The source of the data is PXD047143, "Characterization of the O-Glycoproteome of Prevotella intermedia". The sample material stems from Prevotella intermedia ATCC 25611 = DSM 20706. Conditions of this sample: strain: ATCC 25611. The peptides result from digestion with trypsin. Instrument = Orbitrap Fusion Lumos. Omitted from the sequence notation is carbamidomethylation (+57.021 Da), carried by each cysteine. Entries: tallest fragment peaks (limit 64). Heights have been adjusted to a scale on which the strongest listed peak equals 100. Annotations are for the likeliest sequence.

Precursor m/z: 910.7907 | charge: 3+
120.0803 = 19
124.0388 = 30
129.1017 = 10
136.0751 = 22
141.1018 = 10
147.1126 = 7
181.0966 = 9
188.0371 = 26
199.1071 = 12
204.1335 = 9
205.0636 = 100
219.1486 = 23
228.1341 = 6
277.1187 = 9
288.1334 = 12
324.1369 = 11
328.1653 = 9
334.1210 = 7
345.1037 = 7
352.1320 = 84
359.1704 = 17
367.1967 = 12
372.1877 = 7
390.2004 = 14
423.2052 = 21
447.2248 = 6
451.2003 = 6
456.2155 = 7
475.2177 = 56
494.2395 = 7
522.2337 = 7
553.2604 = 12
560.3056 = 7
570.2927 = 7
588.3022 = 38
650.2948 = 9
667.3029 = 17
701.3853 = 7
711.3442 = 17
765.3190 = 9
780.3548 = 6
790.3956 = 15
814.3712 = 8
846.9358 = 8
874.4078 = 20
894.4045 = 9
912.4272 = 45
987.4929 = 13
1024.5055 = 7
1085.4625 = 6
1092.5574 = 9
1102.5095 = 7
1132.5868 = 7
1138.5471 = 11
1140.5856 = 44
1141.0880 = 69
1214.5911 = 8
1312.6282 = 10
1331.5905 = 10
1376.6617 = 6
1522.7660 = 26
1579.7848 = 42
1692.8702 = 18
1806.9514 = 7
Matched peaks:
147.1126,y1 +K
204.1335,y2 +G
367.1967,y3 +Y
780.3548,y6 +YSY
1085.4625,y9 +D[Dehydrated]HA
1312.6282,y11 +KV
1522.7660,y13 +PI
1579.7848,y14 +G
790.3956,y14++
1692.8702,y15 +I
846.9358,y15++
1140.5856,y20++
205.0636,b2 +GM[Oxidation]
352.1320,b3 +F
451.2003,b4 +V
129.1017,y1-H2O
288.1334,b3-CH4SO
334.1210,b3-H2O
324.1369,a3
423.2052,a4
181.0966,internal PT-H2O
199.1071,internal PT
277.1187,internal FE
372.1877,internal FEI-H2O
390.2004,internal FEI
475.2177,internal PTFE
588.3022,internal PTFEI
701.3853,internal PTFEII
120.0803,immonium F
136.0751,immonium Y
1141.0880,y20++ M+1
Sequence: GM[Oxidation]FVPTFEIIGPIKVD[Dehydrated]HAYSYYGK (80%)
Observed mass: 2729.350 Da